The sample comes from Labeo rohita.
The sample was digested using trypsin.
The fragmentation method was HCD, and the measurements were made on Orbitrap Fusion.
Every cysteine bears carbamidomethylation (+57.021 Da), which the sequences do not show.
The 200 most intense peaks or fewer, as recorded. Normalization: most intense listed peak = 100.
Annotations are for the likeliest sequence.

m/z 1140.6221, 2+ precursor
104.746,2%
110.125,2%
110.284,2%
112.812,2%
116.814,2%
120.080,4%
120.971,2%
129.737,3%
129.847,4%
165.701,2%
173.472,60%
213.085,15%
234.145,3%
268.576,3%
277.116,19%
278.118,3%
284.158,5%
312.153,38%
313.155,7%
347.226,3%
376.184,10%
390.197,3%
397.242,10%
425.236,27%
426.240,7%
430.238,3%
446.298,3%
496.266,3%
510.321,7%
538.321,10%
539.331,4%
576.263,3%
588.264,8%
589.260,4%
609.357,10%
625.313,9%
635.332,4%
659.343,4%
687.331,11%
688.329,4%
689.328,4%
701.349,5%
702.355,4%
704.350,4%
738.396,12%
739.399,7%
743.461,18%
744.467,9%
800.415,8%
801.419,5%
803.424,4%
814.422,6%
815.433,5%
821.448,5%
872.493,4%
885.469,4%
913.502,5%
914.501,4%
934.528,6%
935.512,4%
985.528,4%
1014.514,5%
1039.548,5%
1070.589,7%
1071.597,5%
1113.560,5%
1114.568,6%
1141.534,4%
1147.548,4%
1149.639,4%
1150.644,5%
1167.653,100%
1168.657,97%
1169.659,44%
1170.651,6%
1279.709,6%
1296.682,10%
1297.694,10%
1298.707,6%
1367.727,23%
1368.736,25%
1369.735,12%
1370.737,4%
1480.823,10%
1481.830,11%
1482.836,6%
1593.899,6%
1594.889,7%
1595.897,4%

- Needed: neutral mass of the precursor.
  2279.230 Da. Working: subtract the proton mass 1.00728 from the m/z, then multiply by 2.

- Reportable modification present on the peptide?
  No, none.

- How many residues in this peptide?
  21 amino acid residues.

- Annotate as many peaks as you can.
  * 234.15 = y2 +SK
* 347.23 = y3 +L
* 446.30 = y4 +V
* 743.46 = y7 +PLS
* 872.49 = y8 +E
* 1070.59 = y10 +PT
* 1167.65 = y11 +P
* 1296.68 = y12 +E
* 1367.73 = y13 +A
* 1480.82 = y14 +I
* 1593.90 = y15 +L
* 277.12 = b2 +FE
* 376.18 = b3 +V
* 588.26 = b5 +PD
* 687.33 = b6 +V
* 800.42 = b7 +L
* 913.50 = b8 +I
* 1113.56 = b10 +AE
* 1149.64 = y11-18
* 1150.64 = y11-17
* 213.09 = int(PD)
* 312.15 = int(VPD)
* 397.24 = int(PLSV)
* 425.24 = int(PDVL)
* 510.32 = int(PLSVL)
* 538.32 = int(PDVLI)
* 609.36 = int(PDVLIA)
* 625.31 = int(PTEPLS)
* 635.33 = int(PPTEPL)
* 120.08 = imm. F
* 278.12 = b2 iso1
* 313.16 = int(VPD) iso1
* 426.24 = int(PDVL) iso1
* 688.33 = b6 iso1
* 744.47 = y7 iso1
* 801.42 = b7 iso1
* 914.50 = b8 iso1
* 1071.60 = y10 iso1
* 1114.57 = b10 iso1
* 1168.66 = y11 iso1
* 1169.66 = y11 iso2
* 1297.69 = y12 iso1
* 1298.71 = y12 iso2
* 1368.74 = y13 iso1
* 1369.74 = y13 iso2
* 1370.74 = y13 iso3
* 1481.83 = y14 iso1
* 1482.84 = y14 iso2
* 1594.89 = y15 iso1
* 1595.90 = y15 iso2

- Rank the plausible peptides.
  FEVPDVLIAEPPTEPLSVLSK - confident

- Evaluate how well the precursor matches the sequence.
  Referenced to the computed m/z of 1140.6223, the error is -0.2 ppm.

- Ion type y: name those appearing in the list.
  y2, y3, y4, y7, y8, y10, y11, y12, y13, y14 and y15.

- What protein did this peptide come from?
  Neutral alpha-glucosidase AB (ROHU_005566, A0A498N589), residues 1013 to 1033.